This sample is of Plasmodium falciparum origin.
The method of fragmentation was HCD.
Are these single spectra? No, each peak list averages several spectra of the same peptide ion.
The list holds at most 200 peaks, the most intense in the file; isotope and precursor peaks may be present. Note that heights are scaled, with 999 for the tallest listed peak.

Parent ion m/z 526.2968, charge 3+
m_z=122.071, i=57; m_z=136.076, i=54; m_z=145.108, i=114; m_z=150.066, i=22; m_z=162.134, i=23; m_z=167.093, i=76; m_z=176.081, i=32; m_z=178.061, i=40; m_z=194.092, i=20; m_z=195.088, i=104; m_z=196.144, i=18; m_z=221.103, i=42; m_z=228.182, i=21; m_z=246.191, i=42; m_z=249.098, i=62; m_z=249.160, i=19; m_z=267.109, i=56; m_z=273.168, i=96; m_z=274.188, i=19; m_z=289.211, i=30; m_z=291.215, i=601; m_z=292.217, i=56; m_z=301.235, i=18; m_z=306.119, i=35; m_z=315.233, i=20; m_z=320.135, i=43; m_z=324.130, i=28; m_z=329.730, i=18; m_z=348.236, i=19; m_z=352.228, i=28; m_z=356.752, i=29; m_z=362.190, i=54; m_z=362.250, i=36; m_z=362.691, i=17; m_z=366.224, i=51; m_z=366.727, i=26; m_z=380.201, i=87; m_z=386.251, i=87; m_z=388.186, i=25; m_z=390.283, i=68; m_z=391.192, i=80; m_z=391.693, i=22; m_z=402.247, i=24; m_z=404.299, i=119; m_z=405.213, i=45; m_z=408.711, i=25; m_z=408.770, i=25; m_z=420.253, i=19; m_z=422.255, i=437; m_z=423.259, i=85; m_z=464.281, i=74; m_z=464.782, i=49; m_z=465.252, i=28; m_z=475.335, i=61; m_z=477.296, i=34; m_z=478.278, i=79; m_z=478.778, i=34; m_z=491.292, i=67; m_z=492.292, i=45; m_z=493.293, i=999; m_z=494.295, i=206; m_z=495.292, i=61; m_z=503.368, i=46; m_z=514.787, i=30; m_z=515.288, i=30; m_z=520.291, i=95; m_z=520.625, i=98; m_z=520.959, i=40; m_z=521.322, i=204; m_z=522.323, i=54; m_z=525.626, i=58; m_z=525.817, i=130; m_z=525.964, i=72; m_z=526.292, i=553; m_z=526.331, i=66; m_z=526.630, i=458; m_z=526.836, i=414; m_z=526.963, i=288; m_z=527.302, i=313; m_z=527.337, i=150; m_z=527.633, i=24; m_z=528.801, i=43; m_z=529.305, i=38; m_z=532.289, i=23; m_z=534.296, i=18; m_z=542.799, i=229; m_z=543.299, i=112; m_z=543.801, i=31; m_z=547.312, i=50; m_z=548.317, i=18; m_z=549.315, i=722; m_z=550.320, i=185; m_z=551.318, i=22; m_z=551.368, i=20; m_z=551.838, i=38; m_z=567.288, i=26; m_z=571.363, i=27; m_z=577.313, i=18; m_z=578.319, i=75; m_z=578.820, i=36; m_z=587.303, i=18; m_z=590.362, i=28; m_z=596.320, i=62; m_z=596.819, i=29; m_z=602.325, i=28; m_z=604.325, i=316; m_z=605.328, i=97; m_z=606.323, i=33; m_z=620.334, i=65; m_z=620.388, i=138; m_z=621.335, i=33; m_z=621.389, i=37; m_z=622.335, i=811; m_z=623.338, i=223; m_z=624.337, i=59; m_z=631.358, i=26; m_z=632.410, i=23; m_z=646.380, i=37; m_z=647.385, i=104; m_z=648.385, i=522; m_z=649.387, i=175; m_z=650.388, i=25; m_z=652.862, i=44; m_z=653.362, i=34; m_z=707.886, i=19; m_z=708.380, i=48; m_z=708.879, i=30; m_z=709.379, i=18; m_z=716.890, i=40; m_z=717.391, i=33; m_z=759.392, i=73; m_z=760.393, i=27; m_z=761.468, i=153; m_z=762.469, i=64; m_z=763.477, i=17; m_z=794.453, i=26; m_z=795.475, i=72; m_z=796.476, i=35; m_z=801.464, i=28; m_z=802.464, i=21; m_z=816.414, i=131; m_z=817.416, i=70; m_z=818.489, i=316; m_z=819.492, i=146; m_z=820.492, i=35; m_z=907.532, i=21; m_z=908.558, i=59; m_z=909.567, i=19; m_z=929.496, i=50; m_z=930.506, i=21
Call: (+144.10)-QLYVLGHEAMK(+144.10)
Certainty: confident
Molecular formula: C66[13C]6H117N17[15N]2O18S
Intensity explained: 76%
Stretches of unproven order: none
Marked peaks: imm Y at 136.076; cleaved tag at 145.108; int GH-CO at 167.093; int GH at 195.088; int HE-H2O at 249.098; int HE at 267.109; b1 at 273.168; y1-NH3 at 274.188; y1 at 291.215; y1 iso1 at 292.217; int GHE-H2O at 306.119; int GHE at 324.130; y5^2+ at 380.201; b2 at 386.251; y6^2+ at 408.711; y2 at 422.255; y2 iso1 at 423.259; y7^2+ at 465.252; b7^2+ at 478.278; b7^2+ iso1 at 478.778; y3 at 493.293; y3 iso1 at 494.295; y3 iso2 at 495.292; y8^2+ at 514.787; y8^2+ iso1 at 515.288; parent-H2O^3+ at 520.291; parent-H2O^3+ iso1 at 520.625; parent-H2O^3+ iso2 at 520.959; a3 at 521.322; a3 iso1 at 522.323; parent^3+ at 526.292; parent^3+ iso1 at 526.630; parent^3+ iso2 at 526.963; parent^3+ iso3 at 527.302; b3-NH3 at 532.289; b8^2+ at 542.799; b8^2+ iso1 at 543.299; b8^2+ iso2 at 543.801; b3 at 549.315; b3 iso1 at 550.320; b3 iso2 at 551.318; b9^2+ at 578.319; b9^2+ iso1 at 578.820; y9^2+ at 596.320; y9^2+ iso1 at 596.819; y4-H2O at 604.325; y4-H2O iso1 at 605.328; y4-H2O iso2 at 606.323; a4 at 620.388; a4 iso1 at 621.389; y4 at 622.335; y4 iso1 at 623.338; y4 iso2 at 624.337; b4-NH3 at 631.358; b4 at 648.385; b4 iso1 at 649.387; b4 iso2 at 650.388; y10^2+ at 652.862; y10^2+ iso1 at 653.362; y5 at 759.392; y5 iso1 at 760.393; b5 at 761.468; b5 iso1 at 762.469; b5 iso2 at 763.477; b6-NH3 at 801.464; b6-NH3 iso1 at 802.464; y6 at 816.414; y6 iso1 at 817.416; b6 at 818.489; b6 iso1 at 819.492; b6 iso2 at 820.492; y7 at 929.496; y7 iso1 at 930.506